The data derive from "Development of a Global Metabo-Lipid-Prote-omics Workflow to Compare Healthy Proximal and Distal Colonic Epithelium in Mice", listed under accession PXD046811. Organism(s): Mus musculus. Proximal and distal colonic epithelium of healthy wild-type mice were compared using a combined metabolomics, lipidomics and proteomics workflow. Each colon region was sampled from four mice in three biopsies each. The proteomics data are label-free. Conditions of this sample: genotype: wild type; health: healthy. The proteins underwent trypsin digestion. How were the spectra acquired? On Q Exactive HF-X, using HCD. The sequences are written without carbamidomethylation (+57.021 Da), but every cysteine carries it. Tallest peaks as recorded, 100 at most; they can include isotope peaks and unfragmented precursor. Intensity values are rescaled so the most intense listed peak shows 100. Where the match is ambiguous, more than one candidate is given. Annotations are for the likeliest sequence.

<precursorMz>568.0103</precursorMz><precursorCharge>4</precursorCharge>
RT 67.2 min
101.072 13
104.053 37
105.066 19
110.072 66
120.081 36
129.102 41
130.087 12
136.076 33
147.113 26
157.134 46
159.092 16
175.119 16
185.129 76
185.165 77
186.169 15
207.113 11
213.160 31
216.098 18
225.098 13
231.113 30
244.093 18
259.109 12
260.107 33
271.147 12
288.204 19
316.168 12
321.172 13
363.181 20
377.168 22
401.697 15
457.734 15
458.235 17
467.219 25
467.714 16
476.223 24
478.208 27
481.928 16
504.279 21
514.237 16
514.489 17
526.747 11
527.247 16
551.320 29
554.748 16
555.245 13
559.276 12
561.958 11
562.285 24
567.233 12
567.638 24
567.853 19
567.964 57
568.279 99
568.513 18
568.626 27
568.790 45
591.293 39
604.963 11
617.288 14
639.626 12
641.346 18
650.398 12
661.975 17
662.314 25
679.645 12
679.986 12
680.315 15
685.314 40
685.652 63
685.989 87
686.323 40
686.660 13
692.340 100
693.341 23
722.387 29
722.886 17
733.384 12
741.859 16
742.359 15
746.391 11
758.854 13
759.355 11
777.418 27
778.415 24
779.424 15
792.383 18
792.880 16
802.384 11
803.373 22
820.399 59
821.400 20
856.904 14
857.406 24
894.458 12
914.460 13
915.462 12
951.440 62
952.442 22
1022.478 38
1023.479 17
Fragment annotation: Q immonium (101.072) | H immonium (110.072) | Y immonium (136.076) | W immonium (159.092) | y1 (175.119) | b2 (216.098) | y2 (288.204) | y5++ (321.172) | b6++ (377.168) | y4 (504.279) | y15++++ (514.237) | y15++++ 13C (514.489) | y8-H2O++ (526.747) | y8-NH3++ (527.247) | y9++ (617.288) | y14+++ (639.626) | y15+++ (685.314) | y15+++ 13C (685.652) | y15+++ 13C2 (685.989) | y15+++ 13C3 (686.323) | y11++ (758.854) | y11++ 13C (759.355)
First choice: SQHERDPWYQWDHSELR
Match probability: 99%
Elemental formula: C100H137N31O31
Theoretical neutral mass: 2268.0097 Da
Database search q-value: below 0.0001
Precursor neutral mass: 2268.012 Da
Residues the ladder does not order: S1-Q2, E4-D6, P7-W8, Y9-D12, S14-E15